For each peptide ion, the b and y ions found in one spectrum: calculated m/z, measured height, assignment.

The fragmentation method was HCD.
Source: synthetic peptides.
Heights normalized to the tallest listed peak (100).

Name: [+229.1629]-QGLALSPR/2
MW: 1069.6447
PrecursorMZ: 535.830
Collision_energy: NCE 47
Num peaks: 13
175.1190 30 y1
272.1717 33 y2
358.2288 23 b1
359.2037 8 y3
415.2502 42 b2
472.2878 7 y4
528.3343 71 b3
543.3250 8 y5
599.3714 100 b4
656.4090 3 y6
712.4555 22 b5
713.4304 22 y7
799.4875 8 b6

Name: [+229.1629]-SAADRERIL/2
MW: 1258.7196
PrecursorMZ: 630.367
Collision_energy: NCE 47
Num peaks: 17
132.1019 4 y1
245.1860 8 y2
317.2022 36 b1
343.7190 7 y5 2+
365.7059 10 b5 2+
388.2393 38 b2
401.2325 5 y6 2+
401.2871 38 y3
430.2272 7 b6 2+
459.2765 39 b3
472.2696 4 y8 2+
508.2777 24 b7 2+
530.3297 18 y4
564.8198 14 b8 2+
574.3034 100 b4
686.4308 39 y5
859.4471 16 b6

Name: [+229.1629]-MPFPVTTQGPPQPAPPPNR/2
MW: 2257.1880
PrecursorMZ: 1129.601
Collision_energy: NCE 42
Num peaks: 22
175.1190 14 y1
361.2107 100 b1
386.2146 9 y3
458.2635 21 b2
483.2674 19 y4
535.7907 2 y10 2+
564.3015 10 y11 2+
580.3202 59 y5
605.3318 30 b3
651.3573 3 y6
748.4100 24 y7
801.4531 6 b5
876.4686 2 y8
902.5007 4 b6
973.5214 7 y9
1070.5741 15 y10
1127.5956 13 y11
1188.6284 3 b9
1255.6542 3 y12
1356.7019 4 y13
1457.7495 3 y14
1653.8707 4 y16

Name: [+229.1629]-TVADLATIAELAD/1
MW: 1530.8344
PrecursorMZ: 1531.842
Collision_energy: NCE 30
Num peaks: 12
331.2179 14 b1
430.2863 22 b2
501.3234 19 b3
616.3503 100 b4
729.4344 59 b5
800.4716 78 b6
901.5192 83 b7
1014.6033 39 b8
1085.6404 56 b9
1214.6830 63 b10
1327.7671 24 b11
1398.8042 14 b12

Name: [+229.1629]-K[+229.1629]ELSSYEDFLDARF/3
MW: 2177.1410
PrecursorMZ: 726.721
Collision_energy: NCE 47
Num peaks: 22
166.0863 5 y1
294.2177 15 b1 2+
322.1874 8 y2
358.7390 48 b2 2+
393.2245 100 y3
415.2810 19 b3 2+
458.7970 20 b4 2+
502.3130 21 b5 2+
508.2514 4 y4
583.8447 6 b6 2+
587.4281 9 b1
621.3355 16 y5
648.3660 7 b7 2+
705.8795 24 b8 2+
716.4707 8 b2
768.4039 11 y6
829.5547 2 b3
883.4308 2 y7
916.5868 2 b4
1003.6188 2 b5
1262.5688 1 y10
1410.7517 1 b8

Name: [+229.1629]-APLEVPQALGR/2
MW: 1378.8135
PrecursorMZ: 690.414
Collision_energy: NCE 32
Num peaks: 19
175.1190 12 y1
232.1404 2 y2
301.2073 94 b1
345.2245 1 y3
398.2601 2 b2
416.2616 3 y4
511.3441 5 b3
540.3140 4 y10 2+
640.3867 26 b4
641.3729 28 y6
739.4551 34 b5
740.4413 30 y7
869.4839 8 y8
964.5665 3 b7
982.5680 5 y9
1035.6036 5 b8
1079.6207 100 y10
1148.6876 2 b9
1205.7091 5 b10

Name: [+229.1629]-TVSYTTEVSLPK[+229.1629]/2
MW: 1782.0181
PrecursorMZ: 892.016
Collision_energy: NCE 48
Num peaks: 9
331.2179 100 b1
376.2757 33 y1
430.2863 46 b2
473.3285 66 y2
517.3184 57 b3
680.3817 20 b4
781.4293 13 b5
882.4770 6 b6
1011.5196 8 b7

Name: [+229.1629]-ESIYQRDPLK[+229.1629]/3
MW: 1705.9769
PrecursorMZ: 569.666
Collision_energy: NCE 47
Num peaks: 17
293.7099 4 y3 2+
359.2128 37 b1
376.2757 100 y1
446.2448 88 b2
489.3598 31 y2
493.3032 2 y6 2+
503.7796 10 b6 2+
559.3289 70 b3
561.2931 18 b7 2+
574.8349 2 y7 2+
586.4125 80 y3
666.3615 4 b9 2+
674.8929 4 y9 2+
701.4395 7 y4
722.3922 25 b4
850.4508 10 b5
1121.5789 1 b7

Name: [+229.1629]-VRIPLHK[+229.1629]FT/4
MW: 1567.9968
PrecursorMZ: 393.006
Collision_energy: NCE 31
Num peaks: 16
120.0655 2 y1
243.1735 5 b2 2+
267.1339 5 y2
299.7155 5 b3 2+
315.8780 17 b6 3+
329.2386 1 b1
348.2419 10 b4 2+
381.2290 2 y4 2+
404.7840 100 b5 2+
434.9640 32 b7 3+
473.3134 18 b6 2+
483.9868 1 b8 3+
486.2974 1 y6 2+
624.3918 11 y3
761.4507 1 y4
808.5606 4 b5

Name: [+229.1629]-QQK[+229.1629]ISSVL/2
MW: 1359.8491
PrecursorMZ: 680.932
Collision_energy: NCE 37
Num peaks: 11
231.1703 5 y2
358.2288 24 b1
478.8183 29 b4 2+
486.2874 13 b2
522.3343 50 b5 2+
565.8503 100 b6 2+
615.3845 41 b7 2+
843.5453 4 b3
875.5764 7 y6
1003.6349 9 y7
1043.6614 3 b5

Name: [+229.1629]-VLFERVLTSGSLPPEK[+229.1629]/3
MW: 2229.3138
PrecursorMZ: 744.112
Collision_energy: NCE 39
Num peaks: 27
301.6892 24 y3 2+
329.2386 16 b1
350.2156 76 y4 2+
376.2757 46 y1
437.7710 11 b5 2+
442.3227 11 b2
478.7843 5 y7 2+
487.3052 3 b6 2+
505.3183 11 y2
589.3911 5 b3
602.3711 59 y3
637.8871 8 b9 2+
666.3979 8 b10 2+
699.4238 100 y4
709.9139 54 b11 2+
718.4337 8 b4
756.9510 8 y12 2+
766.4559 30 b12 2+
812.5079 5 y5
814.9823 5 b13 2+
895.0065 3 y14 2+
928.0300 3 b15 2+
951.5485 11 y15 2+
956.5614 14 y7
1043.5934 3 y8
1418.8204 5 b11
1531.9045 5 b12

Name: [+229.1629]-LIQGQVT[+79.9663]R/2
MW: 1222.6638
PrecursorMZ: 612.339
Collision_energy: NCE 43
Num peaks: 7
175.1190 76 y1
343.2543 100 b1
456.3383 72 b2
584.3969 44 b3
641.4184 37 b4
769.4769 42 b5
868.5453 5 b6